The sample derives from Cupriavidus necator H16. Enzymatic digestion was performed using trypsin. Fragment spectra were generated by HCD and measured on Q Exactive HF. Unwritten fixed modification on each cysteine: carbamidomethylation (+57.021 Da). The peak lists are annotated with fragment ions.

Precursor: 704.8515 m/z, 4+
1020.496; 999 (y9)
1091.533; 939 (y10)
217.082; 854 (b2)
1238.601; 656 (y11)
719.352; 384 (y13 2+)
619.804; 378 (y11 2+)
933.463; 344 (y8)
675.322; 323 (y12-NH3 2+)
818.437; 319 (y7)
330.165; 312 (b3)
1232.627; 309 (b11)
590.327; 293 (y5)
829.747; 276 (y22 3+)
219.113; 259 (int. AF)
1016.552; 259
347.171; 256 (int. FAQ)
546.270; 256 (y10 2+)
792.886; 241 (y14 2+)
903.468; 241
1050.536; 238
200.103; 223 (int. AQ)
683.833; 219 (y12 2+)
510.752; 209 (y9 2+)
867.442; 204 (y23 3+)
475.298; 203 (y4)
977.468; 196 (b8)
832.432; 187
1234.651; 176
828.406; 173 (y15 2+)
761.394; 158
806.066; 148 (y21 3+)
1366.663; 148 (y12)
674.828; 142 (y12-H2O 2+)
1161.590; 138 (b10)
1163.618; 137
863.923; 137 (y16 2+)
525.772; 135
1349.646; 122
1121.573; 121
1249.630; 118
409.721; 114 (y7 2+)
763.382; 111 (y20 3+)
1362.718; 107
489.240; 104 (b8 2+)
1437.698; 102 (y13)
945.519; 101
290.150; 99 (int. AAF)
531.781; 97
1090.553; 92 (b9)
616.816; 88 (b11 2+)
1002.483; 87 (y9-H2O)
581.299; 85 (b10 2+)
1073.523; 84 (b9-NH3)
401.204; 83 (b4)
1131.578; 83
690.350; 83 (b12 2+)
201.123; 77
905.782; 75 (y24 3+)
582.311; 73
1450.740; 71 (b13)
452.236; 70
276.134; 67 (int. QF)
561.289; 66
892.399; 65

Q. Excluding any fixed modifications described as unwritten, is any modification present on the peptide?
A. No, there is none to report.

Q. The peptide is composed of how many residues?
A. Peptide length = 25 residues.

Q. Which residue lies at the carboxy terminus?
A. The residue is lysine (K).

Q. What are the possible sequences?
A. TDLAQYRELAAFAQFASDLDDATRK [0.99]